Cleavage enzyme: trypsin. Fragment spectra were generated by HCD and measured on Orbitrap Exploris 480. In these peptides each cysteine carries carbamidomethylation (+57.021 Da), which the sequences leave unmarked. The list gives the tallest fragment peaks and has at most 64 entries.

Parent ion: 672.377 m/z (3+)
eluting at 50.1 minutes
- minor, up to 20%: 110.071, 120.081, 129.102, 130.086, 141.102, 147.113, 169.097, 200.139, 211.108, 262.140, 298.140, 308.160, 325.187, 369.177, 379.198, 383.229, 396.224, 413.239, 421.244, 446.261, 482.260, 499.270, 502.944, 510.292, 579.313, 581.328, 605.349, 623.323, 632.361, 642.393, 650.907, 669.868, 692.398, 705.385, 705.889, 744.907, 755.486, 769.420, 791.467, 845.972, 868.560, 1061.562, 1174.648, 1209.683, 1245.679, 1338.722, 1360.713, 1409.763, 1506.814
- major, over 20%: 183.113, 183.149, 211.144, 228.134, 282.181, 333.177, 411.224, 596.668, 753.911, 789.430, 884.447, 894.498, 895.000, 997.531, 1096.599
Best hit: INPLAPAELVIDHSVIADK
Match confidence: 99%
Modified residues: none
Monoisotopic mass: 2014.1099 Da
Cleavages seen: 16 of 18
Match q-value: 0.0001
Peaks accounted for:
m/z 110.07: imm H
m/z 129.10: y1-H2O
m/z 130.09: y1-NH3
m/z 141.10: int. AP-CO
m/z 147.11: y1
m/z 169.10: int. AP
m/z 183.15: int. PL-CO
m/z 200.14: a2
m/z 211.11: b2-NH3
m/z 211.14: int. PL
m/z 228.13: b2
m/z 262.14: y2
m/z 282.18: int. PLA
m/z 298.14: int. PAE
m/z 308.16: b3-NH3
m/z 325.19: b3
m/z 333.18: y3
m/z 369.18: int. APAE
m/z 396.22: int. NPLA
m/z 411.22: int. PAEL
m/z 413.24: int. AELV
m/z 421.24: b4-NH3
m/z 446.26: y4
m/z 499.27: y9²⁺
m/z 510.29: int. PAELV
m/z 579.31: int. PLAPAE
m/z 596.67: y17³⁺
m/z 605.35: y11²⁺
m/z 632.36: y6
m/z 669.87: y12²⁺
m/z 705.39: y13²⁺
m/z 705.89: y13²⁺ M+1
m/z 744.91: y14-H2O²⁺
m/z 753.91: y14²⁺
m/z 769.42: y7
m/z 789.43: y15²⁺
m/z 845.97: y16²⁺
m/z 884.45: y8
m/z 894.50: y17²⁺
m/z 895.00: y17²⁺ M+1
m/z 997.53: y9
m/z 1096.60: y10
m/z 1209.68: y11
m/z 1338.72: y12
m/z 1409.76: y13
m/z 1506.81: y14